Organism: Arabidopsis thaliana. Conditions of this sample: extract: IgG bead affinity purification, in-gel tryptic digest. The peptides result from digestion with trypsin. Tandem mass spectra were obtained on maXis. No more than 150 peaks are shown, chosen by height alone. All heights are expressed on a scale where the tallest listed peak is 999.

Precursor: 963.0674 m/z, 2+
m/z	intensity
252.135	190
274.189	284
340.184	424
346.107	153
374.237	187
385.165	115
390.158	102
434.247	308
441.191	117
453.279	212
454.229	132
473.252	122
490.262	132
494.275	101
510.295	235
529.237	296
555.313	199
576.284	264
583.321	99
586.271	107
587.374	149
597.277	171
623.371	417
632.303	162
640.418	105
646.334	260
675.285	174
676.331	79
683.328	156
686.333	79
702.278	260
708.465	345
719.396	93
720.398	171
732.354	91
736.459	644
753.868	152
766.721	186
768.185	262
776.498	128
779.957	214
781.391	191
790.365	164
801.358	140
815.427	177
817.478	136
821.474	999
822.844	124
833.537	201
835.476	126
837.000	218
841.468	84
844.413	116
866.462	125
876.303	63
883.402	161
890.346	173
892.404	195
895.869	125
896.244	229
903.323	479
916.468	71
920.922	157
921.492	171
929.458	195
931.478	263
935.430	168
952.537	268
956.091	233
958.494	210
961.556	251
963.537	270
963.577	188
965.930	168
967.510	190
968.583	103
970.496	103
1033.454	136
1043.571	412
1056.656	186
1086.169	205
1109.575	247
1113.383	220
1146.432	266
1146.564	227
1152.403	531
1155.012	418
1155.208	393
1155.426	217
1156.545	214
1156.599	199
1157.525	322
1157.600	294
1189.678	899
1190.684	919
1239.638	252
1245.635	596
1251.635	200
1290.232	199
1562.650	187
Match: GLLPELLPLLYDQTVIK (prob. 90%)
Error: -4.3 ppm
Cleavages seen: 5 of 16
Order taken from the database: G1-L3, P4-E5, P8-L10, Y11-K17
Peak assignments: 510.295 -> b(5), 623.371 -> b(6), 708.465 -> a(7), 736.459 -> b(7), 821.474 -> y(14)^2+, 866.462 -> y(7), 1189.678 -> y(10), 1190.684 -> y(10) iso1